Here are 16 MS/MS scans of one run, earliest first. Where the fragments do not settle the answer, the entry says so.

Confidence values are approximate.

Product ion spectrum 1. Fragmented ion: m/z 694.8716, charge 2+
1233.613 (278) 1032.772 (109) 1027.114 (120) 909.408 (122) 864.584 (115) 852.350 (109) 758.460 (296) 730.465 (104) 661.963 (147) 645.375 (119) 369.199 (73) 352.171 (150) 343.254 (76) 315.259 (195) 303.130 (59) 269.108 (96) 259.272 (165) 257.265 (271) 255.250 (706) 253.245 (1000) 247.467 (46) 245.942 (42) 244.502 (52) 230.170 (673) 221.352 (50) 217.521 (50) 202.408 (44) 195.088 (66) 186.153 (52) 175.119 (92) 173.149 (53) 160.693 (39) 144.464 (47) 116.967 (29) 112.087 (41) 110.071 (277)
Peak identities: 175.12 y1; 369.20 y3; 343.25 b1; 645.38 b4; 758.46 b5; 352.17 y3-NH3; 315.26 a1; 730.47 a5; 303.13 int. TNS; 110.07 imm. H; 112.09 imm. R-NH3; 230.17 intact tag
Sequences that fit:
- (tmt)-ITNSLMMHGR: tentative
- (tmt)-LTNSLMMHGR: tentative

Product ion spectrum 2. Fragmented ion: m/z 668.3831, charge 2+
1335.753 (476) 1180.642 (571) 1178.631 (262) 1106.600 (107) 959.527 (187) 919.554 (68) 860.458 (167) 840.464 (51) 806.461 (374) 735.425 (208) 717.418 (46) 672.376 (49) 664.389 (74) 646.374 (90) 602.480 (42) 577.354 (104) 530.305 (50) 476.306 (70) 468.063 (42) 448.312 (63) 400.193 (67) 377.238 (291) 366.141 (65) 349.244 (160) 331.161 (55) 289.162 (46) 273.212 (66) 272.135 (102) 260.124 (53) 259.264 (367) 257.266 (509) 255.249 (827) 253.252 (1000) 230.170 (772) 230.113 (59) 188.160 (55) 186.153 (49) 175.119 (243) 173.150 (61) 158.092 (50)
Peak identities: 175.12 y1; 289.16 y2; 530.31 y4; 672.38 y6; 860.46 y8; 959.53 y9; 377.24 b1; 476.31 b2; 577.35 b3; 664.39 b4; 735.43 b5; 806.46 b6; 158.09 y1-NH3; 272.14 y2-NH3; 400.19 y3-NH3; 646.37 b4-H2O; 717.42 b5-H2O; 349.24 a1; 448.31 a2; 1335.75 parent; 230.11 int. SAA; 260.12 int. TSA; 331.16 int. TSAA; 230.17 intact tag
Sequences that fit:
- (tmt)-FVTSAAIQNR: confident
Molecular formula: C56[13C]4H99N16[15N]O17 | Residues the ladder does not order: I7-Q8

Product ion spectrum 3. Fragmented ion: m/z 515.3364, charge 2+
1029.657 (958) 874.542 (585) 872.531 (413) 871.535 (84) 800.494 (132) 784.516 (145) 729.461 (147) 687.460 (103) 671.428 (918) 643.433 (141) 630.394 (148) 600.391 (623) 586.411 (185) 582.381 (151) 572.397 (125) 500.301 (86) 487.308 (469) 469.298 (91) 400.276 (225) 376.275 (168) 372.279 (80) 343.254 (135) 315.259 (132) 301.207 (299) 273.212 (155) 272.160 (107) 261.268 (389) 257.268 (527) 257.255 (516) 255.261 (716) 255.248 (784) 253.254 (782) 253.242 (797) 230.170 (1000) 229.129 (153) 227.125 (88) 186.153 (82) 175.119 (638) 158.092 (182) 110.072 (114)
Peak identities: 175.12 y1; 630.39 y6; 729.46 y7; 301.21 b1; 400.28 b2; 487.31 b3; 600.39 b4; 671.43 b5; 784.52 b6; 158.09 y1-NH3; 229.13 y2-NH3; 469.30 b3-H2O; 582.38 b4-H2O; 273.21 a1; 372.28 a2; 572.40 a4; 643.43 a5; 1029.66 parent; 272.16 int. SLA; 230.17 intact tag
Sequences that fit:
- (tmt)-AVSLAIAR: confident
Molecular formula: C43[13C]4H85N12[15N]O12 | Residues the ladder does not order: none

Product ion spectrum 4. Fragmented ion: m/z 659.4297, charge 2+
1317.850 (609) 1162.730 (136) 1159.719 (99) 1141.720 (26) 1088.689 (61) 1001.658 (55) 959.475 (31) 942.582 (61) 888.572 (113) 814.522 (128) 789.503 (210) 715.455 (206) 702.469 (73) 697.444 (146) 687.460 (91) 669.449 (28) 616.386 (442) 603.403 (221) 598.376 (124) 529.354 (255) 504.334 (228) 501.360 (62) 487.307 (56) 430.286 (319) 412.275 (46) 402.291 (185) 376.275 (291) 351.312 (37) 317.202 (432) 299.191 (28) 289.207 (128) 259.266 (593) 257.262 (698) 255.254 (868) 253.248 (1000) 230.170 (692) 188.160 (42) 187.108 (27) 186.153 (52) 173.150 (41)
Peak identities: 376.28 y1; 504.33 y2; 603.40 y3; 702.47 y4; 789.50 y5; 888.57 y6; 1001.66 y7; 317.20 b1; 430.29 b2; 529.35 b3; 616.39 b4; 715.46 b5; 814.52 b6; 942.58 b7; 487.31 y2-NH3; 412.28 b2-H2O; 598.38 b4-H2O; 697.44 b5-H2O; 289.21 a1; 402.29 a2; 501.36 a3; 687.46 a5; 1317.85 parent; 187.11 int. VS; 230.17 intact tag
Sequences that fit:
- (tmt)-SIVSVVQK(tmt): confident
Molecular formula: C54[13C]8H110N12[15N]2O16 | Residues the ladder does not order: none

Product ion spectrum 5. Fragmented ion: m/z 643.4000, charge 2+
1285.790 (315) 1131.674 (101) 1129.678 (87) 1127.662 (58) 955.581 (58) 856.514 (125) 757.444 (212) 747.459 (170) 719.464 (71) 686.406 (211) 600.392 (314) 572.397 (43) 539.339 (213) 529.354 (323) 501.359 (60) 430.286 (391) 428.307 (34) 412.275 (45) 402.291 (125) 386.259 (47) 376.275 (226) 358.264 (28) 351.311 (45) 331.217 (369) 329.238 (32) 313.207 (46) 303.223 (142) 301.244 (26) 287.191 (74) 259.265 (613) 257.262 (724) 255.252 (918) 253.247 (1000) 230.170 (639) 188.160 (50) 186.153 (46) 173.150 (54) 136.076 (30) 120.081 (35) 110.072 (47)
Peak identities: 376.28 y1; 539.34 y2; 686.41 y3; 757.44 y4; 856.51 y5; 955.58 y6; 331.22 b1; 430.29 b2; 529.35 b3; 600.39 b4; 747.46 b5; 358.26 y1-H2O; 412.28 b2-H2O; 303.22 a1; 402.29 a2; 501.36 a3; 572.40 a4; 719.46 a5; 1285.79 parent; 120.08 imm. F; 136.08 imm. Y; 230.17 intact tag
Sequences that fit:
- (tmt)-TVVAFYK(tmt): confident
Molecular formula: C57[13C]8H102N10[15N]2O14 | Residues the ladder does not order: none

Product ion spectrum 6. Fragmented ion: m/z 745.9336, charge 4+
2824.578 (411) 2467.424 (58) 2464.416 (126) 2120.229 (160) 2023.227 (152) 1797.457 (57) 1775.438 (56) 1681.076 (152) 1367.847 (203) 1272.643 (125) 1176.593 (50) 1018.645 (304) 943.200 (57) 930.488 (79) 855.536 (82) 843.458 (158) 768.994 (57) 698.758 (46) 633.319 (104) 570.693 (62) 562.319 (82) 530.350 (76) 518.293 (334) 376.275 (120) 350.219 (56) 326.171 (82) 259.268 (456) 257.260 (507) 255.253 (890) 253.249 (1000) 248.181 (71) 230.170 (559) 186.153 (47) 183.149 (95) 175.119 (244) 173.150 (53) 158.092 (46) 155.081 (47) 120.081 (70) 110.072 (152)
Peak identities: 175.12 y1; 518.29 y4; 633.32 y5; 843.46 y7; 930.49 y8; 1272.64 y12; 562.32 b3; 1018.65 b5; 158.09 y1-NH3; 1367.85 b8-NH3; 2120.23 b16-H2O; 326.17 int. PLD; 120.08 imm. F; 230.17 intact tag
Sequences that fit:
- (tmt)-GFQVK(tmt)PLRPVQPGSTSPLDLTER: fairly confident
Molecular formula: C128[13C]8H224N34[15N]2O38 | Residues the ladder does not order: G1-Q3, V4-K5, P6-Q11, P12-T15, P17-L18, L20-E22

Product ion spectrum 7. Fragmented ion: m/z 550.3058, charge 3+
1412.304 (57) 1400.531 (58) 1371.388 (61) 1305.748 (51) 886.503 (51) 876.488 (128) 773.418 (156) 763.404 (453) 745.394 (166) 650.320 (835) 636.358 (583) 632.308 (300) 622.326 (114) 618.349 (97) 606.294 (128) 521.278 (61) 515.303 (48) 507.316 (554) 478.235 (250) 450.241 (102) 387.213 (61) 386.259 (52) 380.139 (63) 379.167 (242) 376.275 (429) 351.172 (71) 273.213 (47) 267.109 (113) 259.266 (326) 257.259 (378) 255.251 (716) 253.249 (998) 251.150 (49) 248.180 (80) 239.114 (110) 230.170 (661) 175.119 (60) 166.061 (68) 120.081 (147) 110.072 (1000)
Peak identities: 376.28 y1; 507.32 y2; 636.36 y3; 773.42 y4; 387.21 y4++; 886.50 y5; 379.17 b1; 478.24 b2; 650.32 b4; 763.40 b5; 876.49 b6; 618.35 y3-H2O; 632.31 b4-H2O; 745.39 b5-H2O; 351.17 a1; 450.24 a2; 521.28 a3; 622.33 a4; 239.11 int. HE-CO; 251.15 int. LH; 267.11 int. HE; 110.07 imm. H; 230.17 intact tag
Sequences that fit:
- [+229.1629]-C[+45.9877]VATLLHEMK[+229.1629]: fairly confident

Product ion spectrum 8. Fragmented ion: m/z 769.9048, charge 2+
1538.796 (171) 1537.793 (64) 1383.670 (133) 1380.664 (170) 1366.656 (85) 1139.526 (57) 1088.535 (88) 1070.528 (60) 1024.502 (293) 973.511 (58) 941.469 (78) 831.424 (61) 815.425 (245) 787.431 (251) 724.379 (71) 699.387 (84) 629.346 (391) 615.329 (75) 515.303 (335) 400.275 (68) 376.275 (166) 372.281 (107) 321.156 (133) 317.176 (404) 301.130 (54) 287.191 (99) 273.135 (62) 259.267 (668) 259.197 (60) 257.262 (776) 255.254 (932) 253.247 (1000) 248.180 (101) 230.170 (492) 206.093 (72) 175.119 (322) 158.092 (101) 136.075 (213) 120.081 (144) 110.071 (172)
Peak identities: 175.12 y1; 724.38 y5; 1024.50 y7; 1139.53 y8; 287.19 b1; 400.28 b2; 515.30 b3; 629.35 b4; 815.43 b5; 1088.54 b7; 158.09 y1-NH3; 321.16 y2-NH3; 1070.53 b7-H2O; 259.20 a1; 372.28 a2; 787.43 a5; 1538.80 parent; 136.08 imm. Y; 230.17 intact tag
Sequences that fit:
- (tmt)-GIDNWWSIYR: confident
Molecular formula: C70[13C]4H104N17[15N]O18 | Residues the ladder does not order: W6-S7, I8-Y9

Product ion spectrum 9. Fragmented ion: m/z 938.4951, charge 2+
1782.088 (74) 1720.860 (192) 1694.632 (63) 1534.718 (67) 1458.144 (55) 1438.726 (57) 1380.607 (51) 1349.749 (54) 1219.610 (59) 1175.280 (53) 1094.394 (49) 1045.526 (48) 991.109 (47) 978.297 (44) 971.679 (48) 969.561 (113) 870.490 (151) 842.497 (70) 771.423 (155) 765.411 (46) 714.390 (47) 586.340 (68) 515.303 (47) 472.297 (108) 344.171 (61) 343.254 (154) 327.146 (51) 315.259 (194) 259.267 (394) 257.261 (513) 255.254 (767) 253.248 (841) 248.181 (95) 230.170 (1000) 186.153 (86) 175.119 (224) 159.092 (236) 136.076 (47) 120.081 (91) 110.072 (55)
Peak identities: 175.12 y1; 1219.61 y11; 343.25 b1; 472.30 b2; 586.34 b3; 771.42 b6; 870.49 b7; 969.56 b8; 344.17 y2-NH3; 315.26 a1; 842.50 a7; 159.09 imm. W; 230.17 intact tag
Sequences that fit:
- (tmt)-IENAGGVVMWAGTWR: confident
Molecular formula: C82[13C]4H131N22[15N]O22S | Residues the ladder does not order: M9-W14

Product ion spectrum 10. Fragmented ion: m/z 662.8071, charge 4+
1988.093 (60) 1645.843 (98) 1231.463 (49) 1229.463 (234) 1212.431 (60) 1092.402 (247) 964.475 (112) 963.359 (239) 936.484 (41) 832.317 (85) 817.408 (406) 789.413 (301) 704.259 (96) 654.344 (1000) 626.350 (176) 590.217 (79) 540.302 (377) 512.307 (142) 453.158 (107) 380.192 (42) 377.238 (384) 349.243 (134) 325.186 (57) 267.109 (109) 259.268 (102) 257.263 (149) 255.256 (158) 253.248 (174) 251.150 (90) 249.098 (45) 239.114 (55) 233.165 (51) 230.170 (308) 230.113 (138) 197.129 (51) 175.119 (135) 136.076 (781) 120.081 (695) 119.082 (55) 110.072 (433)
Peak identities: 175.12 y1; 453.16 y3; 590.22 y4; 704.26 y5; 832.32 y6; 963.36 y7; 1092.40 y8; 1229.46 y9; 377.24 b1; 540.30 b2; 654.34 b3; 817.41 b4; 964.48 b5; 1212.43 y9-NH3; 349.24 a1; 512.31 a2; 626.35 a3; 789.41 a4; 936.48 a5; 230.11 int. TQ; 239.11 int. HE-CO; 249.10 int. HE-H2O; 251.15 int. LH; 267.11 int. HE; 380.19 int. LHE; 110.07 imm. H; 120.08 imm. F; 136.08 imm. Y; 230.17 intact tag
Sequences that fit:
- [+229.1629]-FYNYFLTQLHEMQNHC[+45.9877]ER: fairly confident

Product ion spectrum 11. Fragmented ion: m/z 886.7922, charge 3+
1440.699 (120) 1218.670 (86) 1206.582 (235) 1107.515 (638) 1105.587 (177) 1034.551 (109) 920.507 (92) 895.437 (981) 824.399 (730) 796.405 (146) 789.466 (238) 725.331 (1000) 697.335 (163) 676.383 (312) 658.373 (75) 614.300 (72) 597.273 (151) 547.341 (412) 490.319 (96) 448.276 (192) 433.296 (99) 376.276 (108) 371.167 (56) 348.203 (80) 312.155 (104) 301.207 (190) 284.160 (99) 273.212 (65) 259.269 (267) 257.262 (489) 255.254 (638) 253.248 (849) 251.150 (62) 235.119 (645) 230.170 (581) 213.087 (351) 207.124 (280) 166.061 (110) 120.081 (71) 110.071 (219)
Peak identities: 376.28 y1; 433.30 y2; 490.32 y3; 547.34 y4; 676.38 y5; 789.47 y6; 920.51 y7; 1034.55 y8; 1105.59 y9; 1218.67 y10; 301.21 b1; 448.28 b2; 597.27 b3; 725.33 b4; 824.40 b5; 895.44 b6; 1107.52 b8; 1206.58 b9; 1440.70 b11; 658.37 y5-H2O; 273.21 a1; 697.34 a4; 796.41 a5; 207.12 int. PH-CO; 213.09 int. PD; 235.12 int. PH; 251.15 int. HL; 312.16 int. PDV; 348.20 int. PHL; 110.07 imm. H; 120.08 imm. F; 230.17 intact tag
Sequences that fit:
- [+229.1629]-AFC[+45.9877]QVAPDVPHLANMLEGGGK[+229.1629]: fairly confident

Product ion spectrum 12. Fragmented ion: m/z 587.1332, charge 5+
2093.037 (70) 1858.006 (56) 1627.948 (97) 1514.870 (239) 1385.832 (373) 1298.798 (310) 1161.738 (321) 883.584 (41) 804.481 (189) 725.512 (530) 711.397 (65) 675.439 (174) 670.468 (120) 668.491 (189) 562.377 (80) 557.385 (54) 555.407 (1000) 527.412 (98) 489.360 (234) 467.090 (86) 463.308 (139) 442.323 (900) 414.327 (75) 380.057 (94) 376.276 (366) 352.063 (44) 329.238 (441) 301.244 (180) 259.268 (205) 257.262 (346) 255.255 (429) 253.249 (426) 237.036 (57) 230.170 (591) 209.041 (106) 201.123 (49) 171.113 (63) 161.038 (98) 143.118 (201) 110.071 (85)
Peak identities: 376.28 y1; 489.36 y2; 675.44 y3; 804.48 y4; 1161.74 y5; 1298.80 y6; 1385.83 y7; 1514.87 y8; 1627.95 y9; 1858.01 y11; 329.24 b1; 442.32 b2; 555.41 b3; 668.49 b4; 725.51 b5; 301.24 a1; 414.33 a2; 527.41 a3; 143.12 int. LG-CO; 171.11 int. LG; 201.12 int. LS; 209.04 int. SC[+45.9877]-CO; 237.04 int. SC[+45.9877]; 352.06 int. SC[+45.9877]D; 380.06 int. C[+45.9877]DD; 467.09 int. SC[+45.9877]DD; 711.40 int. ESHK[+229.1629]; 110.07 imm. H; 230.17 intact tag
Sequences that fit:
- [+229.1629]-VLLLGLSC[+45.9877]DDLESHK[+229.1629]EWIK[+229.1629]: fairly confident

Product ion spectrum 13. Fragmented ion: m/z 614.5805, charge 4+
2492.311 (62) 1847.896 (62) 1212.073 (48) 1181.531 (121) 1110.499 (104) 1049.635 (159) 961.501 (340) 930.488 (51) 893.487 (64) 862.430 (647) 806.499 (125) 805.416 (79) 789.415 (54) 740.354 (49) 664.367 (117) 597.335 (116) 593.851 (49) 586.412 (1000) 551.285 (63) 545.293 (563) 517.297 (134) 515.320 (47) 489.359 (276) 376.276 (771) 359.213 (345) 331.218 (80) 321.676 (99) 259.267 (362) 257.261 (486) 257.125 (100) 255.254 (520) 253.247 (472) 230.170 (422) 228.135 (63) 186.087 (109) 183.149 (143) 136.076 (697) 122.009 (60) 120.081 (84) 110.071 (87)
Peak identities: 376.28 y1; 489.36 y2; 586.41 y3; 806.50 y5; 359.21 b1; 545.29 b2; 805.42 b4; 862.43 b5; 961.50 b6; 1110.50 b7; 1181.53 b8; 331.22 a1; 517.30 a2; 186.09 int. NA; 228.14 int. IN; 257.13 int. NAA; 136.08 imm. Y; 230.17 intact tag
Sequences that fit:
- [+229.1629]-EWPYGVC[+45.9877]AINAAVGYPIK[+229.1629]: fairly confident

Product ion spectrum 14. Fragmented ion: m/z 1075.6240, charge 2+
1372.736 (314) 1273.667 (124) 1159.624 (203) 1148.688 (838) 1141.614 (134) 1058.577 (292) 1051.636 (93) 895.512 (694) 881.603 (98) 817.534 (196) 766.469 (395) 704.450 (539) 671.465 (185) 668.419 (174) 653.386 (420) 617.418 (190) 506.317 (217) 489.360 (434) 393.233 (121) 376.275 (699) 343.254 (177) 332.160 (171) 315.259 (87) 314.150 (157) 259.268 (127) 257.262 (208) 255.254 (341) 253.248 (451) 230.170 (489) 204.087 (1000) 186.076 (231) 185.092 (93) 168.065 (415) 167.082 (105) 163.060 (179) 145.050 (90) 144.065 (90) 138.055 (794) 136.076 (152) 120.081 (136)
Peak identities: 376.28 y1; 489.36 y2; 120.08 imm. F; 136.08 imm. Y; 230.17 intact tag
Sequences that fit:
- (tmt)-WLSYFPPLAIEDLK(tmt): tentative
- (tmt)-LRYSNNGDALLALGSK(tmt): doubtful

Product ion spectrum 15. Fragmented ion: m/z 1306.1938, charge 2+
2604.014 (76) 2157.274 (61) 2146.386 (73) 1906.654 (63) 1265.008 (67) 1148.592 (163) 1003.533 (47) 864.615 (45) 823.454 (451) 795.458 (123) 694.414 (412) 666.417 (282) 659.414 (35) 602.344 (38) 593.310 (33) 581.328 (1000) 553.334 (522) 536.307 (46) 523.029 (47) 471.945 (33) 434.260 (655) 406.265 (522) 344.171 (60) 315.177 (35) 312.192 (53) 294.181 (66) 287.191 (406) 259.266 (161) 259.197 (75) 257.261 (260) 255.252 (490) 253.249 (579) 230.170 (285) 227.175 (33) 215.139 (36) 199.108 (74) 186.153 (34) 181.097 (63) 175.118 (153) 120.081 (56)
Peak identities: 175.12 y1; 602.34 y4; 1148.59 y9; 287.19 b1; 434.26 b2; 581.33 b3; 694.41 b4; 823.45 b5; 344.17 y2-NH3; 259.20 a1; 406.27 a2; 553.33 a3; 666.42 a4; 795.46 a5; 181.10 int. PT-H2O; 199.11 int. PT; 215.14 int. TI; 227.18 int. II; 294.18 int. PTI-H2O; 312.19 int. PTI; 120.08 imm. F; 230.17 intact tag
Sequences that fit:
- (tmt)-GFFIEPTIITDVTTNMQIWR: fairly confident
Molecular formula: C118[13C]4H188N27[15N]O33S | Residues the ladder does not order: P6-D11, V12-M16, Q17-W19

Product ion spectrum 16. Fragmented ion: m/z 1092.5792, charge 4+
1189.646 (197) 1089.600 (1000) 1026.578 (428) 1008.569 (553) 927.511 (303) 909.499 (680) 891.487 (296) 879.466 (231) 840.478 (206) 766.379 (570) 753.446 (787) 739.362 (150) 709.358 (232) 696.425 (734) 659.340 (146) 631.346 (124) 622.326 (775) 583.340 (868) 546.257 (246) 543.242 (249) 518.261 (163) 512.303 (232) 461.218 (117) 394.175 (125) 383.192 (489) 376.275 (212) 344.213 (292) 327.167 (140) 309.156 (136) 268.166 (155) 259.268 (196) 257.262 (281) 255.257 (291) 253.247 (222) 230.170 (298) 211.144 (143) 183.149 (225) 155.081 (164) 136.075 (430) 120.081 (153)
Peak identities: 376.28 y1; 622.33 y3; 709.36 y4; 766.38 y5; 879.47 y6; 1089.60 y8; 344.21 b1; 512.30 b3; 583.34 b4; 696.43 b5; 753.45 b6; 840.48 b7; 927.51 b8; 1026.58 b9; 1189.65 b10; 909.50 b8-H2O; 1008.57 b9-H2O; 155.08 int. PG; 183.15 int. IP-CO; 211.14 int. IP; 268.17 int. PGL; 309.16 int. PTQ-H2O; 327.17 int. PTQ; 383.19 int. PGLD; 543.24 int. PTQTD; 546.26 int. PGLDY; 659.34 int. PGLDYI; 120.08 imm. F; 136.08 imm. Y; 230.17 intact tag
Sequences that fit:
- [+229.1629]-NPAALGSSVYFTAPGLDYIPTQTDLTIEIPILGSPC[+45.9877]K[+229.1629]: fairly confident

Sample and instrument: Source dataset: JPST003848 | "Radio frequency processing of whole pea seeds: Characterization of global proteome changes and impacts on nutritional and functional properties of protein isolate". Organism(s): Lathyrus oleraceus subsp. oleraceus. Conditions of this sample: material: seed protein isolate. Proteins were proteolysed with trypsin. The mass spectrometer was Q Exactive.